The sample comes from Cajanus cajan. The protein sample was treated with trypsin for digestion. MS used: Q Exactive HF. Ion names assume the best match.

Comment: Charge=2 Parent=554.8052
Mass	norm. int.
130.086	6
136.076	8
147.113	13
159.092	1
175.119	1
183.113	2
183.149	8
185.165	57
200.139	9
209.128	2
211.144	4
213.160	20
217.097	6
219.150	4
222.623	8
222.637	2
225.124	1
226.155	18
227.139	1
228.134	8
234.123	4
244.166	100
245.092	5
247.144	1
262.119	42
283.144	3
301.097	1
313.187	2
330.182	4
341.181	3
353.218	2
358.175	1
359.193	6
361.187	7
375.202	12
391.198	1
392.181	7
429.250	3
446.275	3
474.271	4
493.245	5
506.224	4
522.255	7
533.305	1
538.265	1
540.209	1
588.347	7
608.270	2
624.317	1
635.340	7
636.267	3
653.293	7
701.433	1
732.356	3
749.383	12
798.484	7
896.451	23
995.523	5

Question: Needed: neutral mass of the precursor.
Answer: In daltons, 1107.596, from (m/z − 1.00728) × 2.

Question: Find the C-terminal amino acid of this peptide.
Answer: The residue is lysine (K).

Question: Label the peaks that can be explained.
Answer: y1-NH3 = 130.09; imm(Y) = 136.08; y1 = 147.11; a2 = 185.17; internal NI-CO = 200.14; b2 = 213.16; internal VF-CO = 219.15; y2-H2O = 226.16; y2-NH3 = 227.14; internal NI = 228.13; internal FN-CO = 234.12; y2 = 244.17; internal VF = 247.14; internal FN = 262.12; y3-H2O = 341.18; y3 = 359.19; internal VFN = 361.19; internal FNI = 375.20; internal NIY = 391.20; internal IYD = 392.18; a4 = 446.28; b4 = 474.27; internal NIYD = 506.22; y4 = 522.26; internal FNIY = 538.27; y5 = 635.34; y6-NH3 = 732.36; y6 = 749.38; y7 = 896.45; y8 = 995.52

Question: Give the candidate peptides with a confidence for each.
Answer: IVFNIYDPK
Probability correct: 99%
Runners-up: n/a

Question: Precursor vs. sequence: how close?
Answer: Calculated m/z 554.8055 implies an error of -0.5 ppm.